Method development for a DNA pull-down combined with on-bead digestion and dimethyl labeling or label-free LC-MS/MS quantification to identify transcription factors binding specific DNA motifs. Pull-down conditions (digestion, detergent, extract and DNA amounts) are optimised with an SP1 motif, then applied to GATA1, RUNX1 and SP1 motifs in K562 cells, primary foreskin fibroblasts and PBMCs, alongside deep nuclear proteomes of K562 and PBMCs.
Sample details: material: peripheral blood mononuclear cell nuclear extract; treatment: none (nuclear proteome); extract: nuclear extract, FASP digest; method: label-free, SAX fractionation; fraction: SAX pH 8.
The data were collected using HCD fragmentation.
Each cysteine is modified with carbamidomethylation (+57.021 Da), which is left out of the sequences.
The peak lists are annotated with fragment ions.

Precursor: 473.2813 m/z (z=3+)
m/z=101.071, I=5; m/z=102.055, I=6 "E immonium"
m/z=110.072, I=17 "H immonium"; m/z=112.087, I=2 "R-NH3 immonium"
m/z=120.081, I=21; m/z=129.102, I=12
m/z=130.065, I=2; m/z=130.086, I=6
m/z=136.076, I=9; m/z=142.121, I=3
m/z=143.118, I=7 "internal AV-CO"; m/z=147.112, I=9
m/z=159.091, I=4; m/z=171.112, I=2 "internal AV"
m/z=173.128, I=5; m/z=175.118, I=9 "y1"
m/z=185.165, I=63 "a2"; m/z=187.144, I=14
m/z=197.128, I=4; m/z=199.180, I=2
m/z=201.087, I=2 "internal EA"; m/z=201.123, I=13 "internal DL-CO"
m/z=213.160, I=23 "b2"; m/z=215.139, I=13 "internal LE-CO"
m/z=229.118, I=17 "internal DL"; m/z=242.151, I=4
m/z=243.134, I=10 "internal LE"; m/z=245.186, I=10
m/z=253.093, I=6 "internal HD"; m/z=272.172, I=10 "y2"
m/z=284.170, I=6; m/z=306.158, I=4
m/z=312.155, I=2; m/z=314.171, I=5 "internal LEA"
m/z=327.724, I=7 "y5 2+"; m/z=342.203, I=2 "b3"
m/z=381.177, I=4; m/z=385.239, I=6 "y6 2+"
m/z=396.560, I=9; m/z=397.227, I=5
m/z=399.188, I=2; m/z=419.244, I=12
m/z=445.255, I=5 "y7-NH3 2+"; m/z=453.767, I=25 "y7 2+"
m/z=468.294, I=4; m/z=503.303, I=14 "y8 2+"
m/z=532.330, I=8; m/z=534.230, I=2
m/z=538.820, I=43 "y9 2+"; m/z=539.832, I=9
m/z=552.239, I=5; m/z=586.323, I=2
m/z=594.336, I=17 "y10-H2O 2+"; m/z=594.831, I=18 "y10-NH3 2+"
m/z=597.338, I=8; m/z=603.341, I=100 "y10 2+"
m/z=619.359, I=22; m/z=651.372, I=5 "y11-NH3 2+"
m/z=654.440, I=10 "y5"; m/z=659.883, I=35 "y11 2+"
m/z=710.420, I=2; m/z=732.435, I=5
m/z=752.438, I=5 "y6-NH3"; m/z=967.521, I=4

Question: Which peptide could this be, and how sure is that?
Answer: VLEAVHDLLRPR
Estimated probability: 99%
Lower-ranked matches: none in contention